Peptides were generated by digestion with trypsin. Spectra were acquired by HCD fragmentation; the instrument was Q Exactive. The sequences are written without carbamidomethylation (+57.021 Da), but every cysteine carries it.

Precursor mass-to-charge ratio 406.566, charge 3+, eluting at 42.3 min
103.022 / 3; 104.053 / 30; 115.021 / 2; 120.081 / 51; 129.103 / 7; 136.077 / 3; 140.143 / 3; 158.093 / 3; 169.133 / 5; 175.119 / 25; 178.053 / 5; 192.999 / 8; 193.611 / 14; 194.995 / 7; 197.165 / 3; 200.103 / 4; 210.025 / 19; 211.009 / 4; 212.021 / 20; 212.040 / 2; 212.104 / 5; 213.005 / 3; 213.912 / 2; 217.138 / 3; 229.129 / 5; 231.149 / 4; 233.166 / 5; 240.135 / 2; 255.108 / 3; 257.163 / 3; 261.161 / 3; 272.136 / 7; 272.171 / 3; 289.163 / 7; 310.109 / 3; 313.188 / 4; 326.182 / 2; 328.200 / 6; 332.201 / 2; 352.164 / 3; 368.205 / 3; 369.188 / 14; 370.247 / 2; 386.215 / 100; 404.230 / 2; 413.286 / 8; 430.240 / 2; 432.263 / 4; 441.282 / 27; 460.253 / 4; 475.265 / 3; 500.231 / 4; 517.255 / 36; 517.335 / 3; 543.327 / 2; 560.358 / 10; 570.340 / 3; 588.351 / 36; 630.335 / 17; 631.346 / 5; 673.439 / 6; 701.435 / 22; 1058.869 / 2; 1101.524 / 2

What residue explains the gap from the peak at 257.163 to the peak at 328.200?
The peaks are 71.037 apart, matching alanine (A) with residue mass 71.037.

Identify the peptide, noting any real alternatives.
KGAALFLMPNR
Confidence in the match: 0.99

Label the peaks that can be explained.
104.053: imm M | 120.081: b3-H2O++ | 158.093: y1-NH3 | 175.119: y1 | 193.611: y3++ | 200.103: int. GAA | 212.104: int. PN | 233.166: int. LF-CO | 240.135: b3-NH3 | 257.163: b3 | 261.161: int. LF | 272.136: y2-NH3 | 289.163: y2 | 313.188: int. GAAL | 328.200: b4 | 368.205: y3-H2O | 369.188: y3-NH3 | 386.215: y3 | 413.286: a5 | 441.282: b5 | 500.231: y4-NH3 | 517.255: y4 | 560.358: a6 | 570.340: b6-H2O | 588.351: b6 | 630.335: y5 | 673.439: a7 | 701.435: b7

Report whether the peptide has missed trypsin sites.
Uncut after K1; total 1.

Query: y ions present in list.
y1, y2, y3, y4 and y5.

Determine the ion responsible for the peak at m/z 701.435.
m/z 701.435 represents b7, namely the first 7 residues (KGAALFL), charge 1+.